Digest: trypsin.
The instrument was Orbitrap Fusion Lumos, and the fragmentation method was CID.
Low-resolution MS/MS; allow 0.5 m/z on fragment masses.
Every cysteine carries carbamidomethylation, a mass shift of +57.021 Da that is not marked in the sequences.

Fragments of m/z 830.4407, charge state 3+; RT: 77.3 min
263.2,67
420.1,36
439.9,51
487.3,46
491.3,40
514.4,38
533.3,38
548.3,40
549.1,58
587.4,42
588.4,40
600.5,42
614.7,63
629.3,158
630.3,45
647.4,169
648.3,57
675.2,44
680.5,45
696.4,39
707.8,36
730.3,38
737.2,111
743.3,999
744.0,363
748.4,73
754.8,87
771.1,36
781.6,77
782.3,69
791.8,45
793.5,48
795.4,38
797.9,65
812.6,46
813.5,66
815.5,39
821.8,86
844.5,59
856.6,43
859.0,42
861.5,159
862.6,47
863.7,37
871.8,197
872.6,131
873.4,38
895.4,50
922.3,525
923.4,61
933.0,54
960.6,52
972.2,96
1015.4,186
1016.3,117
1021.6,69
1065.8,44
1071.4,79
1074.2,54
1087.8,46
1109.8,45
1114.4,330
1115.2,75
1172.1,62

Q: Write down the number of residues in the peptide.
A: 23 amino acid residues.

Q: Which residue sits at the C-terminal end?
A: R, that is, arginine.

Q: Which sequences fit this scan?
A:
- FDPTSVTFSATQLTDVVLHGVVR [very high]

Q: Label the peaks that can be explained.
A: b2 = 263.2; b5 = 548.3; b6-H2O = 629.3; b6-H2O+i = 630.3; b6 = 647.4; b6+i = 648.3; y6 = 680.5; y21-H2O(3+) = 737.2; y21(3+) = 743.3; b7 = 748.4; y14(2+) = 754.8; y8-NH3 = 861.5; y8-NH3+i = 862.6; y16(2+) = 871.8; b8 = 895.4; y17(2+) = 922.3; y19(2+) = 1015.4; y20(2+) = 1065.8; y21(2+) = 1114.4

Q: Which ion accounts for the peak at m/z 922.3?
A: The signal at m/z 922.3 is annotated y17(2+): the last 17 residues (TFSATQLTDVVLHGVVR), charge 2+.

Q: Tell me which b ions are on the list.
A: b2, b5, b6, b7 and b8.